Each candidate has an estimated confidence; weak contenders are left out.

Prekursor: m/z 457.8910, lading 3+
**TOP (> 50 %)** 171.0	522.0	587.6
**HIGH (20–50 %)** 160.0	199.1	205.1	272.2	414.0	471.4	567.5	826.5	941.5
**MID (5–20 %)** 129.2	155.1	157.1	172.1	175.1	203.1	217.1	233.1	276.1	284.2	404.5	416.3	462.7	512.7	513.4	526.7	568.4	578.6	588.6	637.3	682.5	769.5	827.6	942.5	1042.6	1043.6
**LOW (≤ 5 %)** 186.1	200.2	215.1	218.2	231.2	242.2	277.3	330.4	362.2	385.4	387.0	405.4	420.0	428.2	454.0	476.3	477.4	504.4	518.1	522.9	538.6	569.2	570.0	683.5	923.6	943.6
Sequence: VVMTDGSDYKTR
Confidence in the match: 0.99
Formula: C57H94N16O21S | Precursor error: +0.8 ppm | Matched intensity: 50% | Protein: 50S ribosomal protein L31 (rpmE, A0A1S1P7M3) | Protein positions: 22-33 | Species: Methylorubrum extorquens | Neutral mass: 1370.651 Da
Peaks accounted for:
y10++ 587.6
y9++ 522.0
y7++ 414.0
b2 199.1
y8++ 471.4
y8 941.5
y7 826.5
y4 567.5
y8 isotope 942.5
y5 682.5
y9 1042.6
y3 404.5
y7 isotope 827.6
y6 769.5
y9 isotope 1043.6
y4 isotope 568.4
y5 isotope 683.5
y6++ 385.4
b3 330.4
y3 isotope 405.4

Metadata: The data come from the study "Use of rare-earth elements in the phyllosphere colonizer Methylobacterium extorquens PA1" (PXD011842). The sample under study is from Methylorubrum extorquens PA1. Experimental condition: strain: PA1; material: bacterial cells. enzyme=trypsin. Fragmentation: HCD; instrument: Orbitrap Fusion. MS2 resolution: low (0.5 m/z tolerance).